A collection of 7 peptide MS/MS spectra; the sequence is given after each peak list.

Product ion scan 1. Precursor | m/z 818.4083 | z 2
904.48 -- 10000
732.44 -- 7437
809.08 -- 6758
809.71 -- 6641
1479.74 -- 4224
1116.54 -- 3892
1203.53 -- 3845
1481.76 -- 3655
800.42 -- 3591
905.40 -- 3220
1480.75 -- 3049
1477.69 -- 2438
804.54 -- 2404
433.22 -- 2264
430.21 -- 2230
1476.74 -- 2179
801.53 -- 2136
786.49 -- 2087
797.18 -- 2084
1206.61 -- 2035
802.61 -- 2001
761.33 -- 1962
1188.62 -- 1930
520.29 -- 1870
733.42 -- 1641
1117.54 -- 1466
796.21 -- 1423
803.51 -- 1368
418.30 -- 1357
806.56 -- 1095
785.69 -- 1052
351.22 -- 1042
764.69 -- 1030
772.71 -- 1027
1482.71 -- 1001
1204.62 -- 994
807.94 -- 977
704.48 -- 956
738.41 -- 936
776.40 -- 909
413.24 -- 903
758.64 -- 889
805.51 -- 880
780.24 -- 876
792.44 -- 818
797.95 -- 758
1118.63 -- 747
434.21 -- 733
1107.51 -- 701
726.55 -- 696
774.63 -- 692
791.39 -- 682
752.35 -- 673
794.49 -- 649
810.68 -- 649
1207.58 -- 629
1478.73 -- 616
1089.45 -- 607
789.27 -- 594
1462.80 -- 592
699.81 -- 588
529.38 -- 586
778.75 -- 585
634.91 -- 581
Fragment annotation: 430.21 = y4, 529.38 = y5 +V, 776.40 = y7 +C[+57.0215]S, 904.48 = y9 +GA, 1116.54 = y11 +PD, 1203.53 = y12 +S, 433.22 = b1 +[+304.2071]-Q, 520.29 = b2 +S, 732.44 = b4 +PD, 789.27 = b5 +G, 1107.51 = b8 +AC[+57.0215]S, 1206.61 = b9 +V, 413.24 = y4-NH3, 1089.45 = b8-H2O, 1188.62 = b9-H2O, 704.48 = a4, 761.33 = a5, 809.08 = prec-H2O++, 434.21 = b1 isotope, 733.42 = b4 isotope, 905.40 = y9 isotope, 1117.54 = y11 isotope, 1204.62 = y12 isotope, 1207.58 = b9 isotope
Ranked matches:
1. [+304.2071]-QSPDGAC[+57.0215]SVPSAR, probability 99%
Chemical formula: C60[13C]7H111N19[15N]2O24S; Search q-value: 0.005

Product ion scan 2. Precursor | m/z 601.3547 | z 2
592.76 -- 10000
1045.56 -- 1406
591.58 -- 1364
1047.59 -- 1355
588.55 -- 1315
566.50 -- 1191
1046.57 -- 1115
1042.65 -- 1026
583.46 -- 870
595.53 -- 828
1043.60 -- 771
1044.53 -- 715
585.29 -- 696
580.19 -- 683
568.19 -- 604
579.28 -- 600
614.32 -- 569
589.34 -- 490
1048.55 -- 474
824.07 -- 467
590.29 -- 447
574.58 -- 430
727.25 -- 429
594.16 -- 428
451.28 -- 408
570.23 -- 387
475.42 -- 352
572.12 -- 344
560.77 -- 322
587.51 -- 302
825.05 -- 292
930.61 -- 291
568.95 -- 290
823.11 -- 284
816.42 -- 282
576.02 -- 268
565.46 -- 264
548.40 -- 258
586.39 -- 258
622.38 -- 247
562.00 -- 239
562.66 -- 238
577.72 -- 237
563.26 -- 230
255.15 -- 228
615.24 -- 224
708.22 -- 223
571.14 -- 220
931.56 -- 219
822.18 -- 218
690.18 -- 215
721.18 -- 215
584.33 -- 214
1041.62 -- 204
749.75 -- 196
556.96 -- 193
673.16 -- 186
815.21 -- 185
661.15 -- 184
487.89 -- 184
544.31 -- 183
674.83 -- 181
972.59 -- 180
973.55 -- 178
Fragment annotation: 614.32 = y5, 475.42 = b2 +[+304.2071]-GI, 588.55 = b3 +L, 816.42 = b5 +PM, 930.61 = b6 +N, 255.15 = y2-NH3, 592.76 = prec-H2O++, 615.24 = y5 isotope, 931.56 = b6 isotope
Ranked matches:
1. [+304.2071]-GILPMNPR, probability 90%
Chemical formula: C47[13C]7H93N13[15N]2O13S; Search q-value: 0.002

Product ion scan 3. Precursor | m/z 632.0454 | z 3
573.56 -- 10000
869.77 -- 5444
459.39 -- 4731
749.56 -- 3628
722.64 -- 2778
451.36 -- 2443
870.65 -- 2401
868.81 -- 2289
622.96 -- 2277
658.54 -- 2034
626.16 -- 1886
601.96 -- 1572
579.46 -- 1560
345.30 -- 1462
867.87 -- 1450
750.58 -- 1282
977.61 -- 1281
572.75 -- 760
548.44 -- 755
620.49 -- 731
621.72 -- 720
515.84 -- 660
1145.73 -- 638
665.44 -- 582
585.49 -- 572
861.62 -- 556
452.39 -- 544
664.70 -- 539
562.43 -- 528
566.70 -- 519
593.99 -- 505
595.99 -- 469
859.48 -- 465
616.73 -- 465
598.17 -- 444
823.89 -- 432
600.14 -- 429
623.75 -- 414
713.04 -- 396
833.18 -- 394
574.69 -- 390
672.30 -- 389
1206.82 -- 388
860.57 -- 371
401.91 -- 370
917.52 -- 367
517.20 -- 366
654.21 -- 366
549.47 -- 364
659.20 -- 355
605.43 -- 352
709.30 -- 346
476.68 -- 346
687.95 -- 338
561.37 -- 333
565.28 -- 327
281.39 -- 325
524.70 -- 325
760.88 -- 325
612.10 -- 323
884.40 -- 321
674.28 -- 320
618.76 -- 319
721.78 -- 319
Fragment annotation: 451.36 = y1 +K[+304.2071], 579.46 = y2 +Q, 749.56 = y4 +GL, 977.61 = y6 +ID, 345.30 = b3++ +[+304.2071]-RLD, 917.52 = b5 +LD, 459.39 = b5++, 515.84 = b6++ +I, 1145.73 = b7 +D, 573.56 = b7++, 601.96 = b8++ +G, 658.54 = b9++ +L, 722.64 = b10++ +Q, 562.43 = y2-NH3, 626.16 = prec-H2O+++, 452.39 = y1 isotope, 750.58 = y4 isotope
Ranked matches:
1. [+304.2071]-RLDLDIDGLQK[+304.2071], probability 99%
Chemical formula: C71[13C]14H146N18[15N]4O25; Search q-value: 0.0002

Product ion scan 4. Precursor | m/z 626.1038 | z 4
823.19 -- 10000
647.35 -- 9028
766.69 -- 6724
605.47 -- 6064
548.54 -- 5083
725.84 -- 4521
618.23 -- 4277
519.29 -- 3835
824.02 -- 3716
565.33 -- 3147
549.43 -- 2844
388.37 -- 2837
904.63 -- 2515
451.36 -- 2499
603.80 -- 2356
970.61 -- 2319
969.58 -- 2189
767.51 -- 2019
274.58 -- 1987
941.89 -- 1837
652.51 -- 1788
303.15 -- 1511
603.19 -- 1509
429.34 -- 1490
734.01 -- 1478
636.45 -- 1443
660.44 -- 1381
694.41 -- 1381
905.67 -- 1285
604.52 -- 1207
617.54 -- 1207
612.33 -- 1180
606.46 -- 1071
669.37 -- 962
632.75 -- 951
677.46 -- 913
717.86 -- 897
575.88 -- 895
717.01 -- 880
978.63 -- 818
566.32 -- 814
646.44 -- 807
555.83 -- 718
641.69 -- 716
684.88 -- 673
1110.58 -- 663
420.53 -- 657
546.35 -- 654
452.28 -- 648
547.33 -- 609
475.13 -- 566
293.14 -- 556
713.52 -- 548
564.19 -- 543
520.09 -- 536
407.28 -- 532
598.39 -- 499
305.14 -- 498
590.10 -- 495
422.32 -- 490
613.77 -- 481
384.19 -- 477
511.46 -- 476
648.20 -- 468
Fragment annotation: 451.36 = y1 +K[+304.2071], 565.33 = y2 +N, 694.41 = y3 +E, 429.34 = y4++ +Y, 970.61 = y5 +L, 617.54 = y13+++, 652.51 = b3 +[+304.2071]-FSL, 660.44 = b9++, 717.01 = b10++ +L, 766.69 = b11++ +V, 823.19 = b12++ +L, 904.63 = b13++ +Y, 677.46 = y3-NH3, 511.46 = a2, 566.32 = y2 isotope
Ranked matches:
1. [+304.2071]-FSLVPHNYGLVLYENK[+304.2071], probability 99%
Chemical formula: C106[13C]14H183N23[15N]4O30; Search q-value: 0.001

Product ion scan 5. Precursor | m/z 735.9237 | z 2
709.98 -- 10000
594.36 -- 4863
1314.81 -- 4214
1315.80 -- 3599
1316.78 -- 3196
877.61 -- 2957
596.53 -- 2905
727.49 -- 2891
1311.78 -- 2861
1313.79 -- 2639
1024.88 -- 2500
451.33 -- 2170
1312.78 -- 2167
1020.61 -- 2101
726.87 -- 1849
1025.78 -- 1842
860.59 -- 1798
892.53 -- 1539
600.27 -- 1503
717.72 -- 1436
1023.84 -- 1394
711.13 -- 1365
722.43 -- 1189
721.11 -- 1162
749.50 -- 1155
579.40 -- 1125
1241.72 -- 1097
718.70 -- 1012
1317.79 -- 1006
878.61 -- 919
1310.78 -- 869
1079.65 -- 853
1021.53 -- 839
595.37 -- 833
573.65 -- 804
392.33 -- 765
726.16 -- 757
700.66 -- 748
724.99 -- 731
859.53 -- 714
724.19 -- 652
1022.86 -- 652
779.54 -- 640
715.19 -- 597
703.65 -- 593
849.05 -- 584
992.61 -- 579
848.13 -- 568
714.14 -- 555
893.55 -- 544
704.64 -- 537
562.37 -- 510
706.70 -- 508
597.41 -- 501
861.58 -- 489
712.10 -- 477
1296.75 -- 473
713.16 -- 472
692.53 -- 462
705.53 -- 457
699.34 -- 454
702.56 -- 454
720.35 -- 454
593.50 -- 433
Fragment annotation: 579.40 = y2 +QK[+304.2071], 692.53 = y3 +L, 749.50 = y4 +G, 877.61 = y5 +Q, 1079.65 = y7 +SD, 392.33 = b1 +[+304.2071]-S, 594.36 = b3 +SD, 722.43 = b4 +Q, 779.54 = b5 +G, 892.53 = b6 +L, 1020.61 = b7 +Q, 562.37 = y2-NH3, 860.59 = y5-NH3, 451.33 = y1 or a2, 726.87 = prec-H2O++, 595.37 = b3 isotope, 861.58 = y5-NH3 isotope, 878.61 = y5 isotope, 893.55 = b6 isotope, 1021.53 = b7 isotope
Ranked matches:
1. [+304.2071]-SSDQGLQK[+304.2071], probability 99%
Chemical formula: C50[13C]14H109N13[15N]4O21; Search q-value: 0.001

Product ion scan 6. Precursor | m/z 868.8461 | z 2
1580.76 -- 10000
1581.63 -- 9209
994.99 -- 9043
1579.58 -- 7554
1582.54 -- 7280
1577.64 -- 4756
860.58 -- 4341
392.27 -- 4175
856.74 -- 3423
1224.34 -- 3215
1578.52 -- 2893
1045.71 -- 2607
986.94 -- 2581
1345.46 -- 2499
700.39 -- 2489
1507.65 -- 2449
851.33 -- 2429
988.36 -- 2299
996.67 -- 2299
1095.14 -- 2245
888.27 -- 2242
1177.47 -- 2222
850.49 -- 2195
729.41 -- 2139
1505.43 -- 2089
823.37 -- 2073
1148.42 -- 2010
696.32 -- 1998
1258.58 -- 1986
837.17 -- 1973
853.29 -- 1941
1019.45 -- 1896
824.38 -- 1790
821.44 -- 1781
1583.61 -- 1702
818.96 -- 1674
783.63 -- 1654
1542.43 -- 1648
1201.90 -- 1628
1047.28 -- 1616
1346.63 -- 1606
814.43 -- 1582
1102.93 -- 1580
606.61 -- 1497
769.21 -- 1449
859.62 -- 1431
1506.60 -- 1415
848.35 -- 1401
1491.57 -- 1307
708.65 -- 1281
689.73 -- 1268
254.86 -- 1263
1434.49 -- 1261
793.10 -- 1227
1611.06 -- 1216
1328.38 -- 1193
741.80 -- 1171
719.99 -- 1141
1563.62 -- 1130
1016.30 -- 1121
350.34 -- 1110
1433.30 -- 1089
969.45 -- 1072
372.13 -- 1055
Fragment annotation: 1258.58 = y11, 1345.46 = y12 +S, 392.27 = b1 +[+304.2071]-S, 696.32 = b4 +SGC[+57.0215], 1016.30 = b6 +C[+57.0215]C[+57.0215], 1434.49 = b11, 372.13 = y3-H2O, 1328.38 = y12-NH3, 1346.63 = y12 isotope
Ranked matches:
1. [+304.2071]-SSGC[+57.0215]C[+57.0215]C[+57.0215]C[+57.0215]GGGSQR, probability 90%
Chemical formula: C56[13C]7H106N22[15N]2O25S4; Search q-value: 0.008

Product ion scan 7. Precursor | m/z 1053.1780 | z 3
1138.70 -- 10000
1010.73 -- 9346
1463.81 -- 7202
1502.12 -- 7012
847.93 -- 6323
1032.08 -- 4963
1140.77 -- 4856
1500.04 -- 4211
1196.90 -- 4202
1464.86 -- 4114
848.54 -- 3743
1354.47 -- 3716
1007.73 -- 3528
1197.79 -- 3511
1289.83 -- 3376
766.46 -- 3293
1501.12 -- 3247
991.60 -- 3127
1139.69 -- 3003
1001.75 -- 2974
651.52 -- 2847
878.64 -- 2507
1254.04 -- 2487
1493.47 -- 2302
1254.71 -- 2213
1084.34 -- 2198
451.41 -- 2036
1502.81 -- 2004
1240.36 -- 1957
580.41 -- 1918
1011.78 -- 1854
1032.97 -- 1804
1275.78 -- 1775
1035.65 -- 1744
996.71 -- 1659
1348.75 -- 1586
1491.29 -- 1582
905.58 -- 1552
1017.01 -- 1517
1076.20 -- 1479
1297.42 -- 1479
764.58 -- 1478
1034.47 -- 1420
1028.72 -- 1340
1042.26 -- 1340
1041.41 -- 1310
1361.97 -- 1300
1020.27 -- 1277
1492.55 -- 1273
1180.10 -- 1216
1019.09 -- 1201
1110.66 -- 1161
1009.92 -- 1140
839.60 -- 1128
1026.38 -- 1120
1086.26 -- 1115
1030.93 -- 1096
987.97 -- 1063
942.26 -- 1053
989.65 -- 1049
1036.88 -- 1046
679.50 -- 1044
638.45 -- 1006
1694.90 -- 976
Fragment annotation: 451.41 = y1 +K[+304.2071], 580.41 = y2 +E, 651.52 = y3 +A, 764.58 = y4 +L, 878.64 = y5 +N, 1007.73 = y6 +E, 1275.78 = y8 +HM, 638.45 = y8++, 1694.90 = y12, 847.93 = y12++, 905.58 = y13++ +D, 1084.34 = y16++ +FPI, 1196.90 = y18++ +PQ, 1240.36 = y19++ +S, 1297.42 = y20++ +N, 1361.97 = y21++ +E, 679.50 = b3 +[+304.2071]-MEN, 766.46 = b4 +S, 991.60 = b6 +PQ, 1348.75 = b9 +FPI, 1463.81 = b10 +D, 942.26 = b14++, 1076.20 = b16++ +HM, 1140.77 = b17++ +E, 1254.04 = b19++ +NL, 1289.83 = b20++ +A, 1354.47 = b21++ +E, 989.65 = y6-H2O, 1502.81 = b11-H2O, 1110.66 = a7, 1001.75 = b15-H2O++ or y15-H2O++, 1010.73 = y15++ or b15++, 1138.70 = y7 or b7, 1464.86 = b10 isotope
Ranked matches:
1. [+304.2071]-MENSPQFPIDGC[+57.0215]TTHMENLAEK[+304.2071], probability 99%
Chemical formula: C122[13C]14H215N31[15N]4O44S3; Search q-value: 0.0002

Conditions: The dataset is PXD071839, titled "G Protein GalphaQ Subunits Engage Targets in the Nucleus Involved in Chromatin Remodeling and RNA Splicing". Species sampled: Homo sapiens. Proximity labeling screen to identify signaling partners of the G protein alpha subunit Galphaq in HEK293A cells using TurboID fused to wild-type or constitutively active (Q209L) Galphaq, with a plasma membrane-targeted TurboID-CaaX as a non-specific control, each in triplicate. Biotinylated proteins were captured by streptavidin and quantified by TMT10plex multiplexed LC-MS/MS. Recorded for this sample: strain: HEK293A; material: cells; extract: streptavidin pulldown of biotinylated proteins; multiplexed conditions: Galphaq(Q209L)-TurboID, Galphaq(wild type)-TurboID, TurboID-CaaX control. Digestion: trypsin. Data were collected with CID fragmentation on Orbitrap Fusion. Fragment masses are of low resolution, good to about 0.5 m/z.